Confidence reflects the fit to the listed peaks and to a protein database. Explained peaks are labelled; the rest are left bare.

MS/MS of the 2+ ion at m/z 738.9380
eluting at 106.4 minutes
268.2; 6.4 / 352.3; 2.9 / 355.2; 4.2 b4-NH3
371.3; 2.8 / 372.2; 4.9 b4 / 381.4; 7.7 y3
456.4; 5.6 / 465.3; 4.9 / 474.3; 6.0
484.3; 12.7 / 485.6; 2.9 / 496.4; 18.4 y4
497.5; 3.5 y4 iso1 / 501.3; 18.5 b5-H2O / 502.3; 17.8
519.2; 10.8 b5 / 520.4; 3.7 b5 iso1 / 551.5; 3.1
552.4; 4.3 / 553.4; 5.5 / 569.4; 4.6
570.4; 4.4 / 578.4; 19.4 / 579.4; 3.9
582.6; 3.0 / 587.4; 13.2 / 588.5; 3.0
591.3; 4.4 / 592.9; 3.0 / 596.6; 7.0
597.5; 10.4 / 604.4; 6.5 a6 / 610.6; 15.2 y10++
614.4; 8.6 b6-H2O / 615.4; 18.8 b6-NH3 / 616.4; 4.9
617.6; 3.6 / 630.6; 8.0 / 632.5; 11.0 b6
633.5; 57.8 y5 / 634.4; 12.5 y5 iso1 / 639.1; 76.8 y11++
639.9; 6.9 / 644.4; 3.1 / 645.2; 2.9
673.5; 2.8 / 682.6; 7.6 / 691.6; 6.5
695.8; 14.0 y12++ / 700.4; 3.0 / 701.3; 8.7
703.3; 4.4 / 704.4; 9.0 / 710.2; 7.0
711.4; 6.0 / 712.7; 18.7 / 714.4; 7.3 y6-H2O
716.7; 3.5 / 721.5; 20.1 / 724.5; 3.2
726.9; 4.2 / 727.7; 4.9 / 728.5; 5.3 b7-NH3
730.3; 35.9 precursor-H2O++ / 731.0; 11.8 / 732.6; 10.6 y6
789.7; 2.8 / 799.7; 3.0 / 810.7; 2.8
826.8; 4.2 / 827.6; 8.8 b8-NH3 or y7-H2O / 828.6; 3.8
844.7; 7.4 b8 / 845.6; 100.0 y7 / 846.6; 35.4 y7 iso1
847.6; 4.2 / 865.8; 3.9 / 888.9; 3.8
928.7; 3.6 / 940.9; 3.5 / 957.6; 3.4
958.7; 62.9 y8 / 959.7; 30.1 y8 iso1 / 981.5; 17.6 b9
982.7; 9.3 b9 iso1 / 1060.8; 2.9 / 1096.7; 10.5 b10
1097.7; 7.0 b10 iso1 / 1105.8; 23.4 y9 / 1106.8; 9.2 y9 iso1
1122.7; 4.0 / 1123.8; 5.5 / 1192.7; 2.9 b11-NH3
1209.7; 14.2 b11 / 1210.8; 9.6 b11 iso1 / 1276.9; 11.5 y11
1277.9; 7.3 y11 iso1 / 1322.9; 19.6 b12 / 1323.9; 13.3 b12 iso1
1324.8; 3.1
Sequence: SLGNFILVHDIIK[+8.0142]
Match confidence: 99%
Modifications: a heavy SILAC label on K13; Formula: C63[13C]6H113N15[15N]2O18; Calculated monoisotopic mass: 1475.8591 Da; Error: +1.6 ppm; Share of listed intensity explained: 68%; Bond coverage: 12 of 12; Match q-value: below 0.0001; Source protein: Cysteine--tRNA ligase (cysS, A6QEI2); Protein positions: 269-281; Taxon: Staphylococcus aureus; Measured neutral mass: 1475.861 Da; Order not shown by the fragments: none

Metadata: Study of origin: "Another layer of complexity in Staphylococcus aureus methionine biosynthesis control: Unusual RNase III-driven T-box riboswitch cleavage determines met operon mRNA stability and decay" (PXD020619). Sample: Staphylococcus aureus subsp. aureus str. Newman. Proteins were proteolysed with trypsin. Ion dissociation was performed by CID. Fragment m/z values are accurate only to about 0.5.